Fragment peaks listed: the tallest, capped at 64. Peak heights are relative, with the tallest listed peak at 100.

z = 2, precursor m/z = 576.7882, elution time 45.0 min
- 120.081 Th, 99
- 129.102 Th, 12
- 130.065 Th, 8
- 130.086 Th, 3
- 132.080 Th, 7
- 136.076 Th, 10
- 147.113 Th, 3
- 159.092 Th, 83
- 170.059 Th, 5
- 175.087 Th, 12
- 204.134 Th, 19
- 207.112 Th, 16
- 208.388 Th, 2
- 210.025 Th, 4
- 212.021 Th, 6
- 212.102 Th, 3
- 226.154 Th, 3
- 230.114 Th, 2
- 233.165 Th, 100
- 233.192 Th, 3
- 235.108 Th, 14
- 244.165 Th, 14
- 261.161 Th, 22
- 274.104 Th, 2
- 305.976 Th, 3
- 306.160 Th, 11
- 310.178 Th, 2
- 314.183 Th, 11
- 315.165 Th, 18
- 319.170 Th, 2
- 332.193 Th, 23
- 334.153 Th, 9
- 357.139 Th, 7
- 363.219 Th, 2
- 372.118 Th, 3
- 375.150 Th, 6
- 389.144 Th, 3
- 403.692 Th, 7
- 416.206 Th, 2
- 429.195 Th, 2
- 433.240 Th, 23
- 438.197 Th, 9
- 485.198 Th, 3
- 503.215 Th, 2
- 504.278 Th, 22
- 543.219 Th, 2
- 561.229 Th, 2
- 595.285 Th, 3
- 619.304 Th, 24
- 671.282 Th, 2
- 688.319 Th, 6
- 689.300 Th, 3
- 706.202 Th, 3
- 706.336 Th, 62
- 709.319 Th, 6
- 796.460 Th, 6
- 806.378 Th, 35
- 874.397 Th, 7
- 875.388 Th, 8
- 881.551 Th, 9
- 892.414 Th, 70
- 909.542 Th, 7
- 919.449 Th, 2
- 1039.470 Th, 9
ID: IFWSDATQGK (99%)
Molecular formula: C53H77N13O16; Calculated monoisotopic mass: 1151.5611 Da; Mass error: +0.6 ppm; Share of listed intensity explained: 74%; Bond coverage: 8 of 9; Protein: Low-density lipoprotein receptor-related protein 2 (LRP2, P98164); Species: Homo sapiens; Measured neutral mass: 1151.562 Da
Matched peaks:
ion	m/z
y1+	147.11
y2+	204.13
y3+	332.19
y4+	433.24
y5+	504.28
y6+	619.30
y7+	706.34
y8+	892.41
b2+	261.16
y1-H2O+	129.10
y1-NH3+	130.09
y3-H2O+	314.18
y3-NH3+	315.17
y7-H2O+	688.32
y8-H2O+	874.40
y8-NH3+	875.39
y8-NH3++	438.20
a2+	233.17
internal TQ-H2O	212.10
internal TQ	230.11
internal SDA	274.10
internal FW-CO	306.16
internal FW	334.15
internal SDAT	375.15
internal WSD	389.14
immonium F	120.08
immonium W	159.09

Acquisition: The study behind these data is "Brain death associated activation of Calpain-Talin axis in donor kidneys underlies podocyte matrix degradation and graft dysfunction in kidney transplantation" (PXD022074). Sample organism: Homo sapiens. Protein cleavage by trypsin. The data come from Q Exactive HF.